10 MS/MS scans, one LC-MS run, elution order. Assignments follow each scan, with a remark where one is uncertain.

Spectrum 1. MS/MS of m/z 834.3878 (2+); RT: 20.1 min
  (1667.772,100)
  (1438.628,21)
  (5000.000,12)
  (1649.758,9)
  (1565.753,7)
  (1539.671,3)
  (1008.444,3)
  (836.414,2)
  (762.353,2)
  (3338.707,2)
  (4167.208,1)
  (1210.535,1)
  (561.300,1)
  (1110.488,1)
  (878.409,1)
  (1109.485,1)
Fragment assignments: 561.300 y5; 1008.444 y9; 1109.485 y10; 1110.488 y10 M+1; 1210.535 y11; 1438.628 y13; 1539.671 y14; 1667.772 parent
Peptide matches:
* KTPMTTMNSDESVAR - strong, 90%

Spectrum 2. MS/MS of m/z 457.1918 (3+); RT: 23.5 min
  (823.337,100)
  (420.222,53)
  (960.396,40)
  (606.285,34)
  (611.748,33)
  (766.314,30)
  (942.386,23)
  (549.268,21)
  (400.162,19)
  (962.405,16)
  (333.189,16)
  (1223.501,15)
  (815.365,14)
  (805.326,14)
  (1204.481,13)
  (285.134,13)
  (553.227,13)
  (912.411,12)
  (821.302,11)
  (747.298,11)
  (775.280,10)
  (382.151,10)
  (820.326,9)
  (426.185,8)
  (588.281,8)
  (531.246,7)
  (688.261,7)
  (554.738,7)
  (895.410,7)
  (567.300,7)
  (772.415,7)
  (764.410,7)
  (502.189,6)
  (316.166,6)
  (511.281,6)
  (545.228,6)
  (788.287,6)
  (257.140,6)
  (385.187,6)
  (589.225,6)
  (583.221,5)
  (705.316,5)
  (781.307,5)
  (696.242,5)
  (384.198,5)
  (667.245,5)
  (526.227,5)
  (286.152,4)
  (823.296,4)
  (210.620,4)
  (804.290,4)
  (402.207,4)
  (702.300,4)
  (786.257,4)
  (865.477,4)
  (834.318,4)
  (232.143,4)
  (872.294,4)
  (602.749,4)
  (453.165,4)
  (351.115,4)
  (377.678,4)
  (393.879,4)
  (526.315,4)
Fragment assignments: 232.143 y2; 257.140 internal-FH-CO; 285.134 internal-FH; 316.166 y3-NH3; 333.189 y3; 400.162 internal-DFH; 402.207 y4-H2O; 420.222 y4; 502.189 internal-FHGC(+57.02); 531.246 y5-H2O; 545.228 y10-H2O(2+); 549.268 y5; 588.281 y6-H2O; 589.225 b11-H2O(2+); 602.749 y11-H2O(2+); 606.285 y6; 611.748 y11(2+); 766.314 y7; 805.326 y8-H2O; 821.302 b7; 823.337 y8; 942.386 y9-H2O; 960.396 y9; 1204.481 y11-H2O
Peptide matches:
* FDFHGC(+57.02)GESTGR - very strong, 99%

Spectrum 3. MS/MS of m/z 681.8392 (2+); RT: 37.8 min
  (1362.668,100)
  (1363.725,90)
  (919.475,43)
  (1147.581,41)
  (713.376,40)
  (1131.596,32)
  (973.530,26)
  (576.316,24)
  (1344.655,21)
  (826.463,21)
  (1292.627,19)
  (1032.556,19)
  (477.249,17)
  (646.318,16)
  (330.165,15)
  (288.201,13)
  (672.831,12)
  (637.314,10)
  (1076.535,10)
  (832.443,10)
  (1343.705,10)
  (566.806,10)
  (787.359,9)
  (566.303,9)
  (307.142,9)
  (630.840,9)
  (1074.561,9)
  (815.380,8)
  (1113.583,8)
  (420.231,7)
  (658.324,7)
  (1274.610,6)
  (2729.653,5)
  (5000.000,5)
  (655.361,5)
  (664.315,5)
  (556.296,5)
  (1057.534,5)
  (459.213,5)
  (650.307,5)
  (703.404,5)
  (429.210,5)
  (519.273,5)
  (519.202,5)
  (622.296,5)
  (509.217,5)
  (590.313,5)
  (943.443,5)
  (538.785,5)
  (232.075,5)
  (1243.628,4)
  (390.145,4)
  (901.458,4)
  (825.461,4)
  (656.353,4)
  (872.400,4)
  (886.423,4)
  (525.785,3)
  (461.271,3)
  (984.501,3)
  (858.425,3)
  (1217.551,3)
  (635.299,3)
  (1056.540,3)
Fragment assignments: 232.075 b2; 307.142 y2; 390.145 b4; 420.231 y3; 477.249 y4; 519.202 b5-H2O; 566.303 y10(2+); 566.806 y10(2+) M+1; 576.316 y5; 637.314 y11-H2O(2+); 646.318 y11(2+); 672.831 parent-H2O(2+); 713.376 y6; 787.359 b7; 826.463 y7; 858.425 a8; 886.423 b8; 943.443 b9; 973.530 y8; 1056.540 b10; 1113.583 y10-H2O; 1131.596 y10; 1274.610 y11-NH3; 1362.668 parent
Peptide matches:
* AC(+57.02)GTFLHVGIC(+57.02)K - very strong, 99%

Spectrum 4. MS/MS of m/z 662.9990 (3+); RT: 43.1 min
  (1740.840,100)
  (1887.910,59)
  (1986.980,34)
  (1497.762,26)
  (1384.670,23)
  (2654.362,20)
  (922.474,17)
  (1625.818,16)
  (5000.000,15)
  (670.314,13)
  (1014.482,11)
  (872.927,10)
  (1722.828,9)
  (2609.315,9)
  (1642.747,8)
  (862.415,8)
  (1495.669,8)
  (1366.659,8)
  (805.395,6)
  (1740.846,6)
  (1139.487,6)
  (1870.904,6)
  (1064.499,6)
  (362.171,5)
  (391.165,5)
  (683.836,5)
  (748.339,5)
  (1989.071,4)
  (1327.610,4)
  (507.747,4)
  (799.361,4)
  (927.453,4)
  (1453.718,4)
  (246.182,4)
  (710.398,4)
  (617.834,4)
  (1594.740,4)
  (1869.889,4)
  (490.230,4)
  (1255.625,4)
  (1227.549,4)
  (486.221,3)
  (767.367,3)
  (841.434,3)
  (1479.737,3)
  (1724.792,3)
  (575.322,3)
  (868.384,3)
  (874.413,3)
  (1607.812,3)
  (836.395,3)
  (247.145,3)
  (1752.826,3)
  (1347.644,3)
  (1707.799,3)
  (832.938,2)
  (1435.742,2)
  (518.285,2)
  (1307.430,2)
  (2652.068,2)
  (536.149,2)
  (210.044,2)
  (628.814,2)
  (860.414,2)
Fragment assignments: 246.182 y2; 247.145 b2; 362.171 b3; 486.221 internal-DQIE; 490.230 b4; 507.747 y9(2+); 670.314 y6; 683.836 y12-H2O(2+); 799.361 y7; 860.414 b7; 927.453 y8; 1014.482 y9; 1255.625 y11; 1366.659 y12-H2O; 1384.670 y12; 1479.737 y13-H2O; 1497.762 y13; 1607.812 y14-H2O; 1625.818 y14; 1722.828 y15-H2O; 1724.792 b15-NH3; 1740.840 y15; 1869.889 y16-H2O; 1870.904 y16-H2O M+1; 1887.910 y16; 1986.980 parent
Peptide matches:
* VFDQIEQISKEHGDDVK - very strong, 99%

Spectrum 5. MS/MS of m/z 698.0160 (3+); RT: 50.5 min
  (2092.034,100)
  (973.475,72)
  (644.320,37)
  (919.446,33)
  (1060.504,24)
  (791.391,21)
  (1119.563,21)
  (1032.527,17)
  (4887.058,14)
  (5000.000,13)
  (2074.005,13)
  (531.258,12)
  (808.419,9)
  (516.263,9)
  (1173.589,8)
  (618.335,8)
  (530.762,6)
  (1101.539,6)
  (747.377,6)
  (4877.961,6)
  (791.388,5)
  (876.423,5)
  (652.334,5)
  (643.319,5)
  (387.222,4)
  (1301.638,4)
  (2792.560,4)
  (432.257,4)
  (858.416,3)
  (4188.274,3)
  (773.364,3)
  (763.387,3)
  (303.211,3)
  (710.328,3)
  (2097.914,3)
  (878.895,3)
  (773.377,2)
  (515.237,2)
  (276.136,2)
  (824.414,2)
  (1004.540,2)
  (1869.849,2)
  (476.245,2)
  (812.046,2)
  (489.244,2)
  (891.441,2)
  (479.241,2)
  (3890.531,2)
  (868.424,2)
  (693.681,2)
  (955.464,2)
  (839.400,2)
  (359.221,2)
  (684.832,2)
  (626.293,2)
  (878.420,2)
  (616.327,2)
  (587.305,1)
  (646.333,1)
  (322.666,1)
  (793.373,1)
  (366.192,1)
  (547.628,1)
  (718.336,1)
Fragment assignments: 276.136 internal-QF; 303.211 y2; 322.666 b5(2+); 359.221 a3; 387.222 b3; 432.257 y3; 516.263 b4; 530.762 y8(2+); 587.305 y9(2+); 616.327 a5; 618.335 y4; 644.320 b5; 747.377 y5; 773.377 b6-H2O; 791.388 b6; 858.416 y6-H2O; 876.423 y6; 919.446 b7; 955.464 y7-H2O; 973.475 y7; 1004.540 a8; 1032.527 b8; 1060.504 y8; 1101.539 b9-H2O; 1119.563 b9; 1173.589 y9; 1301.638 y10; 2092.034 parent
Peptide matches:
* RVMEQFQLSPEEWEKR - very strong, 99%

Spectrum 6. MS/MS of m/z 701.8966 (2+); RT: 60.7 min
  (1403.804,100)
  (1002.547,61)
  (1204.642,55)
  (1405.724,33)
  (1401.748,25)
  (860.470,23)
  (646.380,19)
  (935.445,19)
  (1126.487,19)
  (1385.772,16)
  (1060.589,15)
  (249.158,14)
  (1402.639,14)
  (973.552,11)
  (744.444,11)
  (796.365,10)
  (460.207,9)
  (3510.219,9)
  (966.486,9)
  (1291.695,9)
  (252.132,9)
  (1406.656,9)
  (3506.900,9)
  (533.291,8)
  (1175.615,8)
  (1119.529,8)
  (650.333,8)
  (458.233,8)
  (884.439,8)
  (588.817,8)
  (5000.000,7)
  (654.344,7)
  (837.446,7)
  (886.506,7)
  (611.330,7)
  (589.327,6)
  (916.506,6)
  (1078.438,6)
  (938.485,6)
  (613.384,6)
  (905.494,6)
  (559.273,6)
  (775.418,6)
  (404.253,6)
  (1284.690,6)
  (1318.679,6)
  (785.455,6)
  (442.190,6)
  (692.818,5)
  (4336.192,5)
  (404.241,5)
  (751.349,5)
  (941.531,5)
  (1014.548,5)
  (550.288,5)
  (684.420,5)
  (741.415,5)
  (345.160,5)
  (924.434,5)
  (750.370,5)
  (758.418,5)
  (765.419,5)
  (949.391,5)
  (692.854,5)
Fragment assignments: 404.253 y4; 533.291 y5; 646.380 y6; 860.470 y8; 973.552 y9; 1060.589 y10; 1204.642 y12
Peptide matches:
* VVSGSLDVLETVGK - very strong, 99%

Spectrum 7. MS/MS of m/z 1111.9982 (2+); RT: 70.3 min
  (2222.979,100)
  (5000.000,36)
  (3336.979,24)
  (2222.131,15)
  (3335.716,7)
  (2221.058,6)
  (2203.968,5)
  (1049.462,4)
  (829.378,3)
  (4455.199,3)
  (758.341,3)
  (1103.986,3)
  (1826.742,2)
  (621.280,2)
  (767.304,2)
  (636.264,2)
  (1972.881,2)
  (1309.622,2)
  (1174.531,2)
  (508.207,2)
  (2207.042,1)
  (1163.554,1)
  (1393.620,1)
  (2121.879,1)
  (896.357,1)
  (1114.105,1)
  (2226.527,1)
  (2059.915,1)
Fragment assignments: 508.207 b4; 621.280 y5; 636.264 b5; 758.341 y6; 767.304 b6; 829.378 y7; 896.357 b7-H2O; 1049.462 y9; 1174.531 b9; 1309.622 y11; 1972.881 y16; 2059.915 y17; 2222.979 parent
Peptide matches:
* YSQEQMFFIGYAHGWC(+57.02)AK - strong, 90%

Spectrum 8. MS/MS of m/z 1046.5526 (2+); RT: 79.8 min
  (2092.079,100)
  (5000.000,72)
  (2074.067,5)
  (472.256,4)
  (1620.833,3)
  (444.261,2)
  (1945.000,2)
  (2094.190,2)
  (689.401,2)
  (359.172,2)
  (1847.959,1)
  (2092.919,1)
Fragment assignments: 359.172 b3; 444.261 a4; 472.256 b4; 1620.833 y14; 1847.959 y16; 1945.000 y17; 2092.079 parent
Peptide matches:
* FPNLPYDDALKDGILLC(+57.02)K - weak, 60%

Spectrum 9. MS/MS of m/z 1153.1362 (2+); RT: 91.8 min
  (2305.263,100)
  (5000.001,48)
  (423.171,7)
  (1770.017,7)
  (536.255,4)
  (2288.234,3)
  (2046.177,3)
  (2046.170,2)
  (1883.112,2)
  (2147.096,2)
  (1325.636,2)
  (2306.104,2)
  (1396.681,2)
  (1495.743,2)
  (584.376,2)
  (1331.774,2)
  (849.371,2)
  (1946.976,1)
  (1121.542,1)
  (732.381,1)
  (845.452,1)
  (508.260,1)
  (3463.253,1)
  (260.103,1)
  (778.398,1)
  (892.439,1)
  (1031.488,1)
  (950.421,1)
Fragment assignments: 260.103 b2; 423.171 b3; 508.260 a4; 536.255 b4; 584.376 y5; 732.381 b6; 845.452 b7; 1331.774 y12; 1770.017 y16; 1883.112 y17; 2046.170 y18; 2305.263 parent
Peptide matches:
* C(+57.02)VYLPVLEPLLHEASPNILK - strong, 90%

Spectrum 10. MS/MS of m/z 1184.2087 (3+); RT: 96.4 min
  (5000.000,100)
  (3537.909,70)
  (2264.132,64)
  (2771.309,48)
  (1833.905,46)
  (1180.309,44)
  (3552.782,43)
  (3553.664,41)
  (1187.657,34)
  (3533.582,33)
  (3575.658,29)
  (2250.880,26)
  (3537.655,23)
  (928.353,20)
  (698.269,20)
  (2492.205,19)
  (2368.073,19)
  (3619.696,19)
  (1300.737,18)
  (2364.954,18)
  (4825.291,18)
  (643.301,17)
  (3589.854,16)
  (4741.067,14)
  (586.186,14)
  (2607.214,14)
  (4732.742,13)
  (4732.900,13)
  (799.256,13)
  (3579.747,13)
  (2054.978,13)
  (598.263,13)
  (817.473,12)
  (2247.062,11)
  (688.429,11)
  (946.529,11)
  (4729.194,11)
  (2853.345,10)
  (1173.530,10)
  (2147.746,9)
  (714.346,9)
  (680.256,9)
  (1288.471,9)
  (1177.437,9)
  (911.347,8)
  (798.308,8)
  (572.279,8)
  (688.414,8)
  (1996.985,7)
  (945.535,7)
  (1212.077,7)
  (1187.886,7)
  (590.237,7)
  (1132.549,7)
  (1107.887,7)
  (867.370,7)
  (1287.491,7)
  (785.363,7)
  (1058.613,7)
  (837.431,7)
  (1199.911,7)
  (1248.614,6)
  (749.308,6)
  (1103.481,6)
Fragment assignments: 680.256 b5-H2O; 688.429 y6; 698.269 b5; 817.473 y7; 837.431 y15(2+); 928.353 b7; 945.535 y8; 1058.613 y9; 1132.549 y20(2+); 1187.657 y10; 1287.491 b10; 1300.737 y11; 1833.905 y16; 1996.985 y17; 2247.062 y20-NH3; 2250.880 b19; 2264.132 y20; 2492.205 y22; 2853.345 y25
Peptide matches:
* TC(+57.02)C(+57.02)YITEMNNPIGYC(+57.02)MGNAIEIQESLDLLK - strong, 90%

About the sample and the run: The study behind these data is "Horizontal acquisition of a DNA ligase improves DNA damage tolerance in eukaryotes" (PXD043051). In terms of species, the sample is from Adineta vaga. Experimental condition: material: whole animal soluble protein extract. The proteins were cleaved with trypsin. For these measurements the instrument was timsTOF Pro.